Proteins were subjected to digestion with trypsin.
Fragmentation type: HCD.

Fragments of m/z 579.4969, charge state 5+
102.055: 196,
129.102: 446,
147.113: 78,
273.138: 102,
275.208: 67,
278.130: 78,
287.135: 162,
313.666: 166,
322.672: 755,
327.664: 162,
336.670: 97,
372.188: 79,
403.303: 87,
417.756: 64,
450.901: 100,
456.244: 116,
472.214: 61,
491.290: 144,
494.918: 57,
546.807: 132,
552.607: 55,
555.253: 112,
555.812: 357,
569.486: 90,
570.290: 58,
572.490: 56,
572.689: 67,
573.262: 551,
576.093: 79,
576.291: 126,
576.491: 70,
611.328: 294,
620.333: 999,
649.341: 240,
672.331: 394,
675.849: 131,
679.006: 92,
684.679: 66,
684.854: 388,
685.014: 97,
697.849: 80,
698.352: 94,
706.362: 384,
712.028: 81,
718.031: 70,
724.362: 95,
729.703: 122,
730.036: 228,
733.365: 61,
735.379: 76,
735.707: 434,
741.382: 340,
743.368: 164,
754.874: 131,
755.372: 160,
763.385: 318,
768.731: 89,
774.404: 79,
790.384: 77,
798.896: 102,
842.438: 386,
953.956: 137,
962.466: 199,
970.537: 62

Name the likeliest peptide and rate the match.
ADRETVAVKPTENNEEEFTSKDKKK
Estimated confidence: secure, 99%

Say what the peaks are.
y1	147.113
y2	275.208
y3	403.303
y7 2+	417.756
y8 2+	491.290
y9 2+	555.812
y10 2+	620.333
y11 2+	684.854
y12 3+	494.918
y13 2+	798.896
y16 2+	962.466
y17 3+	684.679
y19 3+	741.382
y20 3+	774.404
b4	472.214
b5	573.262
b5 2+	287.135
b6	672.331
b6 2+	336.670
b7	743.368
b7 2+	372.188
b8	842.438
b9	970.537
b12 2+	649.341
b13 2+	706.362
b14 2+	763.385
y1-H2O	129.102
y9-H2O 2+	546.807
y10-H2O 2+	611.328
y11-H2O 2+	675.849
y12-NH3 2+	733.365
y13-NH3 2+	790.384
y16-NH3 2+	953.956
b5-H2O	555.253
b5-H2O 2+	278.130
b6-H2O 2+	327.664
b13-NH3 2+	697.849
b14-NH3 2+	754.874
precursor-NH3 5+	576.093
internal-KPTE	456.244
E immonium	102.055
precursor-NH3 5+ isotope	576.291
precursor-NH3 5+ 2nd isotope	576.491
y17 3+ isotope	685.014
b13-NH3 2+ isotope	698.352
b14-NH3 2+ isotope	755.372

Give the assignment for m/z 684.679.
Assignment for m/z 684.679: y17 3+, i.e. the last 17 residues (KPTENNEEEFTSKDKKK), charge 3+.

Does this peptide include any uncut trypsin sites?
4, on the C-terminal side of R3, K21, K23 and K24.

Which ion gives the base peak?
m/z 620.333 is labelled y10 2+, which refers to the last 10 residues (EEFTSKDKKK), charge 2+.